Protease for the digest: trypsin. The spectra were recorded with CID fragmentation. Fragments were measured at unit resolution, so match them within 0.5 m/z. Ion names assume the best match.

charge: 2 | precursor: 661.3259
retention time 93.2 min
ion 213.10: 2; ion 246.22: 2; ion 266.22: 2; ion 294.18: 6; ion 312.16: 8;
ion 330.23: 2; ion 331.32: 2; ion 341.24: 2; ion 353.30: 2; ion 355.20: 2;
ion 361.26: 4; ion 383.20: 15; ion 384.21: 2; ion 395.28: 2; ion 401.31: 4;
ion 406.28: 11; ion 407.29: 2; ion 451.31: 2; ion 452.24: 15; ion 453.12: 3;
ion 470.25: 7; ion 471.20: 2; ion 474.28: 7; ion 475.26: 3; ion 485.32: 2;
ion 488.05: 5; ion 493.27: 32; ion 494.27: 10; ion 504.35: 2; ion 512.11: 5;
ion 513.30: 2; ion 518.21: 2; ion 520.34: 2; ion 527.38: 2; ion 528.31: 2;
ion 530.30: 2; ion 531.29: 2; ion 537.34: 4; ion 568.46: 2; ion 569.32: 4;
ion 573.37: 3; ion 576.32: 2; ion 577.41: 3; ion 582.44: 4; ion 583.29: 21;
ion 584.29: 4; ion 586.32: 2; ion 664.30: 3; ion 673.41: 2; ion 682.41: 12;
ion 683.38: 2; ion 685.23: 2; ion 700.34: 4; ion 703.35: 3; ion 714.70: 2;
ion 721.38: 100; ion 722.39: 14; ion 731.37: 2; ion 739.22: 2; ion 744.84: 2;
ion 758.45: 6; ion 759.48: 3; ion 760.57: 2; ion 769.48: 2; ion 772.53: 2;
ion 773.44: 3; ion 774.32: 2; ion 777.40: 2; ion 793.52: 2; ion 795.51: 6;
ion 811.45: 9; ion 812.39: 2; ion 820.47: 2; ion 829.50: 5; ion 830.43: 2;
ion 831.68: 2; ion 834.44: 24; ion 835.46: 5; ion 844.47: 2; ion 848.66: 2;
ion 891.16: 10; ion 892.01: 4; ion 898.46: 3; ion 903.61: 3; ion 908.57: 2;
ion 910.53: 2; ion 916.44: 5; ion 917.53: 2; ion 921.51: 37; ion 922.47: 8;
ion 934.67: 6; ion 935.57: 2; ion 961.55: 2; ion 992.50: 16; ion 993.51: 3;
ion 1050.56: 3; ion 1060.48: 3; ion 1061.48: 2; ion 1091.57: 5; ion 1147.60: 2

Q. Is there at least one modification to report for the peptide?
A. Yes, the following: carbamidomethylation on C10.

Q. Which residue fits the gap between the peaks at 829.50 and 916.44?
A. Difference 86.94, in line with serine (S) (residue mass 87.03).

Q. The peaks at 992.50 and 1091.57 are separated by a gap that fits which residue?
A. The separation is 99.07, consistent with valine (V) at residue mass 99.07.

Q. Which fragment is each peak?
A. [(721.38, "y6"), (921.51, "y8"), (493.27, "y4"), (834.44, "y7"), (583.29, "b6-H2O"), (992.50, "y9"), (452.24, "y8-H2O(2+)"), (383.20, "b4-H2O"), (722.39, "y6 13C"), (682.41, "b7-H2O"), (406.28, "y3"), (494.27, "y4 13C"), (811.45, "b8-H2O"), (922.47, "y8 13C"), (312.16, "b3-H2O"), (470.25, "b5-H2O"), (835.46, "y7 13C"), (829.50, "b8"), (1091.57, "y10"), (916.44, "b9"), (700.34, "b7"), (584.29, "b6-H2O 13C"), (401.31, "b4"), (703.35, "y6-H2O"), (898.46, "b9-H2O"), (993.51, "y9 13C"), (573.37, "a6"), (471.20, "b5-H2O 13C"), (1147.60, "b11"), (830.43, "b8 13C"), (683.38, "b7-H2O 13C"), (407.29, "y3 13C"), (917.53, "b9 13C"), (812.39, "b8-H2O 13C"), (384.21, "b4-H2O 13C")]

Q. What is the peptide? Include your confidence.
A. ETVASIVESC[Carbamidomethyl]AR
ID confidence: confident

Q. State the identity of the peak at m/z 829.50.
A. m/z 829.50 is assigned as b8, that is, the first 8 residues (ETVASIVE), charge 1+.

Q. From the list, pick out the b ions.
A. b4, b7, b8, b9 and b11.

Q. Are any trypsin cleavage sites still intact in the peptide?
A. Zero.

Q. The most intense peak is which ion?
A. That peak, m/z 721.38, is y6: the last 6 residues (VESCAR), charge 1+.